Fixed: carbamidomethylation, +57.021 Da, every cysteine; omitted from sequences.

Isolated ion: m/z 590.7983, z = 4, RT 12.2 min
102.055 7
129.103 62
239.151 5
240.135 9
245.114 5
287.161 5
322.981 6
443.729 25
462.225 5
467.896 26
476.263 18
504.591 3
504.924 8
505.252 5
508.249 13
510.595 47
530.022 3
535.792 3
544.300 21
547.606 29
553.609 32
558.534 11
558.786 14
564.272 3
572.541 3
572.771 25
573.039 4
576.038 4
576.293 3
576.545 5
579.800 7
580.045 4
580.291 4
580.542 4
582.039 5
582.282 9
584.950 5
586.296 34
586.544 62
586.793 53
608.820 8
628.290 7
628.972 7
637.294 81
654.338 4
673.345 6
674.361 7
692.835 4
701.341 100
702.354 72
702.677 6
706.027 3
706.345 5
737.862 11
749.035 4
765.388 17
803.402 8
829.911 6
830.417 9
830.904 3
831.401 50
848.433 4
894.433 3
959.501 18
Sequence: VRGYPEEKKEEEGSANRRPE
Certainty: 99%
Calculated monoisotopic mass: 2359.1516 Da | Error: +5.3 ppm | Bonds covered: 10 of 19 | Protein match: Chromogranin-A (CHGA, P10645) | Residues: 411-430 | Species: Homo sapiens | Observed mass: 2359.164 Da
Peak annotations:
102.055	immonium E
239.151	b2-NH3
245.114	y2
287.161	b5(2+)
443.729	y8(2+)
467.896	y12(3+)
476.263	b4
508.249	y9(2+)
510.595	y13(3+)
535.792	b9-NH3(2+)
544.300	b9(2+)
553.609	y14(3+)
572.771	y10(2+)
586.296	prec-H2O(4+)
586.544	prec-NH3(4+)
586.793	prec-NH3(4+) iso1
608.820	b10(2+)
628.290	y11-H2O(2+)
628.972	y16(3+)
637.294	y11(2+)
654.338	y5-NH3
673.345	b11(2+)
674.361	a6
692.835	y12-NH3(2+)
701.341	y12(2+)
702.354	b6
706.027	b18(3+)
737.862	b12(2+)
765.388	y13(2+)
803.402	a7
829.911	y14(2+)
830.417	y14(2+) iso1
831.401	b7
894.433	y15(2+)
959.501	b8

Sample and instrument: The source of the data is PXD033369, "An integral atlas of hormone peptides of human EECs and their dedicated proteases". The sample comes from Homo sapiens. Sample conditions: genotype: wild type. These peptides were analyzed without prior protease digestion. Mass spectrometer: Orbitrap Exploris 480.